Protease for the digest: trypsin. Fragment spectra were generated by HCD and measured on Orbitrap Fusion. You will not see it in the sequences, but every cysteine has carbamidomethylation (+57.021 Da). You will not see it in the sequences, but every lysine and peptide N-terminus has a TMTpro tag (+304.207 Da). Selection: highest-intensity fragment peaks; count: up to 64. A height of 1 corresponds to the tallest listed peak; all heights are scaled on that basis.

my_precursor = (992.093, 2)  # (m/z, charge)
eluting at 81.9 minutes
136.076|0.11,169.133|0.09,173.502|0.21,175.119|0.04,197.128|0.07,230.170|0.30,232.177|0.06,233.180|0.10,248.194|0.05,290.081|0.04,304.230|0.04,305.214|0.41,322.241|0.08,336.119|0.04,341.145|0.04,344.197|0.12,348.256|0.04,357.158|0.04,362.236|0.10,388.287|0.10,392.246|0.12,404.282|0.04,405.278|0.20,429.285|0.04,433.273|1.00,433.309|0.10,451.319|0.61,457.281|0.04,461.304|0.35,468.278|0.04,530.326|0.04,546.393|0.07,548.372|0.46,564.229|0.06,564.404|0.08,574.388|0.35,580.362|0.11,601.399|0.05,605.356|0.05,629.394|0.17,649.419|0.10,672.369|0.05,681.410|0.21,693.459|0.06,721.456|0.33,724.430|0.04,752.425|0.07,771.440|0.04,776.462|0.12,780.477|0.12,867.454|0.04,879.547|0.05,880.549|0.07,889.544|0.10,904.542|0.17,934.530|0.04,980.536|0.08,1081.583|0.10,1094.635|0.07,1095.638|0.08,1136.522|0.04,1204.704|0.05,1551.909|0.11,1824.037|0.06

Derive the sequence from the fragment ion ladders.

Converting the precursor at m/z 992.093 (2+) to neutral mass gives 1982.171 Da.

The y ions, taken from the C-terminus, build up from water plus a proton (19.018):
y1 451.319: +432.301 = K(+304.21)
y2 580.362: +129.043 = E
y3 681.410: +101.048 = T
y4 780.477: +99.067 = V
y5 879.547: +99.070 = V
y7 1094.635: +215.088 = a gap that may be N + T, or Q + S (this step gives no order)
Taking the last y ion from MH+ leaves 888.54 = a stretch that the mass alone does not identify

For the b series, read from the N-terminus and start from a proton (1.007):
b1 433.273: +432.266 = Q with the terminal +304.21
b2 530.326: +97.053 = P
b3 629.394: +99.068 = V
b4 776.462: +147.068 = F
b5 889.544: +113.082 = L/I

Reading, N- to C-terminus: QPVFL<gap 215.088>VVTEK (unresolved stretches are given as masses). Each L may be isoleucine.

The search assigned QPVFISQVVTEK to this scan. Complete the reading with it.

SQ weighs 215.091, for the gap of 215.088.
The peptide's calculated mass is 1982.170 Da.

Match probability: 0.99
Assignments: tag ion (305.21), int PVF (344.20), a1 (405.28), b1 (433.27), y1-H2O (433.31), y1 (451.32), int PVFI (457.28), b2 (530.33), y2 (580.36), a3 (601.40), b3 (629.39), int PVFISQ (672.37), y3 (681.41), b4 (776.46), y4 (780.48), y5 (879.55), b5 (889.54), y7 (1094.64), y7 isotope (1095.64)